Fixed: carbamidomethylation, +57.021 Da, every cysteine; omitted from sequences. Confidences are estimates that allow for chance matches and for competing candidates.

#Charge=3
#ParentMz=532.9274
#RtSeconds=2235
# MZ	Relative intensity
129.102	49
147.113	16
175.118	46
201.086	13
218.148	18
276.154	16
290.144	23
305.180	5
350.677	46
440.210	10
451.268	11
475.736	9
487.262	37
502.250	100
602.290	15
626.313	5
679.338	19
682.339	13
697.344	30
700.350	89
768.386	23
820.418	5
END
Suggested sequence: EKAEPAAAEPTPEEK
Confidence: 0.99
Runners-up: -
Modifications: none
Chemical formula: C68H109N17O27
Monoisotopic mass: 1595.7679 Da
Error: -4.7 ppm
Matched intensity: 72%
Bond coverage: 7 of 14
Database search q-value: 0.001
Source protein: DUF748 domain-containing protein (PP_4704, Q88DW4)
Residues: 342-356
Protein's organism: Pseudomonas putida
Interpreted peaks: 502.250 = y(4), 700.350 = y(6), 129.102 = y(1)-18, 350.677 = y(6)^2, 697.344 = b(7), 768.386 = b(8), 679.338 = b(7)-18, 147.113 = y(1), 276.154 = y(2), 201.086 = internal-AE, 682.339 = y(6)-18, 440.210 = b(4)-18, 626.313 = b(6)

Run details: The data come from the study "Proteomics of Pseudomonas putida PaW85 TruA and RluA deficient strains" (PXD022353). The sample originates from Pseudomonas putida KT2440. The sample: strain: PaW85 (KT2440 isogenic); material: whole cells; genotype: wild type; medium: M9 glucose + casamino acids; time: mid-log phase. Digest: trypsin. The mass spectrometer was LTQ Orbitrap XL.